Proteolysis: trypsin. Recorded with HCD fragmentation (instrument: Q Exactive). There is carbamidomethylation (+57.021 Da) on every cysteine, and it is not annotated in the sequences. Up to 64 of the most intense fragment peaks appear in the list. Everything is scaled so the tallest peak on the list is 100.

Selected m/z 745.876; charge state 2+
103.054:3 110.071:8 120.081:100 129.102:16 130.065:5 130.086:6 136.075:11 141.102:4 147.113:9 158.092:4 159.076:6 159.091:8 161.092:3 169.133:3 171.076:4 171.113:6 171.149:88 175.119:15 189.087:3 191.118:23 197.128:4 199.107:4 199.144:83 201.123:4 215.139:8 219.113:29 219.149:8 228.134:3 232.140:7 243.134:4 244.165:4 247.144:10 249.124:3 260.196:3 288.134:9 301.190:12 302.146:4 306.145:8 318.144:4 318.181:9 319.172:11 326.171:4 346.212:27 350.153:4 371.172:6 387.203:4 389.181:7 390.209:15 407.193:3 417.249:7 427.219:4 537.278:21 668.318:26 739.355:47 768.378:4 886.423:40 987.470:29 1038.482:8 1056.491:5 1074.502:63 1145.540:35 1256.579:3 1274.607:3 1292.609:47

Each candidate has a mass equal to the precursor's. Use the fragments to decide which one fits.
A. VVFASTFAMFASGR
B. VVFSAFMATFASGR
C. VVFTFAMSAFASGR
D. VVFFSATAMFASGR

A, which is VVFASTFAMFASGR. b and y ions with a match: 15 for A, 10 for B, 9 for C and 11 for D.

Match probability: 99%
Ions assigned:
| m/z | ion |
|---|---|
| 175.12 | y1 |
| 232.14 | y2 |
| 319.17 | y3 |
| 390.21 | y4 |
| 537.28 | y5 |
| 668.32 | y6 |
| 739.36 | y7 |
| 886.42 | y8 |
| 987.47 | y9 |
| 1074.50 | y10 |
| 1145.54 | y11 |
| 1292.61 | y12 |
| 199.14 | b2 |
| 346.21 | b3 |
| 417.25 | b4 |
| 158.09 | y1-NH3 |
| 302.15 | y3-NH3 |
| 1056.49 | y10-H2O |
| 1274.61 | y12-H2O |
| 171.15 | a2 |
| 159.08 | int(AS) |
| 161.09 | int(ST-CO) |
| 171.08 | int(ST-H2O) |
| 189.09 | int(ST) |
| 191.12 | int(FA-CO) |
| 219.11 | int(FA) |
| 219.15 | int(VF-CO) |
| 247.14 | int(VF) |
| 249.12 | int(TF) |
| 288.13 | int(FAS-H2O) |
| 306.15 | int(FAS) |
| 318.18 | int(VFA) |
| 350.15 | int(FAM) |
| 407.19 | int(FAST) |
| 120.08 | immonium F |